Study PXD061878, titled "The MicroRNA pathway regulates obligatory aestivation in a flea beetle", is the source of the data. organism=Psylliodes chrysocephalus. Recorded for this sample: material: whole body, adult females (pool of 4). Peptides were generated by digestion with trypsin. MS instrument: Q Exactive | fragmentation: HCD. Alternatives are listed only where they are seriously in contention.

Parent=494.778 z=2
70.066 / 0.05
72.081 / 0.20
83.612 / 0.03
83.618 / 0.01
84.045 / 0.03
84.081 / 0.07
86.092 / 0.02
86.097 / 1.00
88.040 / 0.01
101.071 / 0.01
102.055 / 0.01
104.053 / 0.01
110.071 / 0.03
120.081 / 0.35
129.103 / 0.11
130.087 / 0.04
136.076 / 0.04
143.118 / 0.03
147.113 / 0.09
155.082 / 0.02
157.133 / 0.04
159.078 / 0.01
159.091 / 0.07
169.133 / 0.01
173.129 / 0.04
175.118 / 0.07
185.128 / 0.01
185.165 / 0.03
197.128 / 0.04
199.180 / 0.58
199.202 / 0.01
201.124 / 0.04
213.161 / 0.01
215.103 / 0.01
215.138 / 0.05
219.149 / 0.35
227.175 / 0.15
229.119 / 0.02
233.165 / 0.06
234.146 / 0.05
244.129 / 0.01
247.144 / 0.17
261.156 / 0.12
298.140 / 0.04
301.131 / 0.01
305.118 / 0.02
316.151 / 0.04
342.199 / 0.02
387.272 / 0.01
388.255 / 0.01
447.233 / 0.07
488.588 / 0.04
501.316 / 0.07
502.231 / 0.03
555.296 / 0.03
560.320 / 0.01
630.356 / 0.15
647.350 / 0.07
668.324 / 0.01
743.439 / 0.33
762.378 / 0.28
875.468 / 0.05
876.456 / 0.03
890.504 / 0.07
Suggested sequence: LLDSLWNK (99%)
Mods: none
Formula: C46H73N11O13
Intensity explained: 54%
Taxon: Psylliodes chrysocephalus
Order not shown by the fragments: none
Ion assignments:
70.066 / 0.05 ?
72.081 / 0.20 ?
83.612 / 0.03 ?
83.618 / 0.01 ?
84.045 / 0.03 ?
84.081 / 0.07 Imm-K-NH3
86.092 / 0.02 ?
86.097 / 1.00 Imm-L/I
88.040 / 0.01 Imm-D
101.071 / 0.01 ?
102.055 / 0.01 ?
104.053 / 0.01 ?
110.071 / 0.03 ?
120.081 / 0.35 ?
129.103 / 0.11 y1-H2O
130.087 / 0.04 y1-NH3
136.076 / 0.04 ?
143.118 / 0.03 ?
147.113 / 0.09 y1
155.082 / 0.02 ?
157.133 / 0.04 ?
159.078 / 0.01 ?
159.091 / 0.07 Imm-W
169.133 / 0.01 ?
173.129 / 0.04 internal-SL-CO
175.118 / 0.07 ?
185.128 / 0.01 ?
185.165 / 0.03 ?
197.128 / 0.04 ?
199.180 / 0.58 a2
199.202 / 0.01 ?
201.124 / 0.04 internal-SL
213.161 / 0.01 ?
215.103 / 0.01 ?
215.138 / 0.05 ?
219.149 / 0.35 ?
227.175 / 0.15 b2
229.119 / 0.02 internal-LD
233.165 / 0.06 ?
234.146 / 0.05 ?
244.129 / 0.01 y2-NH3
247.144 / 0.17 ?
261.156 / 0.12 y2
298.140 / 0.04 internal-LDS-H2O
301.131 / 0.01 internal-WN
305.118 / 0.02 ?
316.151 / 0.04 internal-LDS
342.199 / 0.02 b3
387.272 / 0.01 ?
388.255 / 0.01 ?
447.233 / 0.07 y3
488.588 / 0.04 ?
501.316 / 0.07 ?
502.231 / 0.03 internal-DSLW
555.296 / 0.03 ?
560.320 / 0.01 y4
630.356 / 0.15 ?
647.350 / 0.07 y5
668.324 / 0.01 ?
743.439 / 0.33 ?
762.378 / 0.28 y6
875.468 / 0.05 y7
876.456 / 0.03 ?
890.504 / 0.07 ?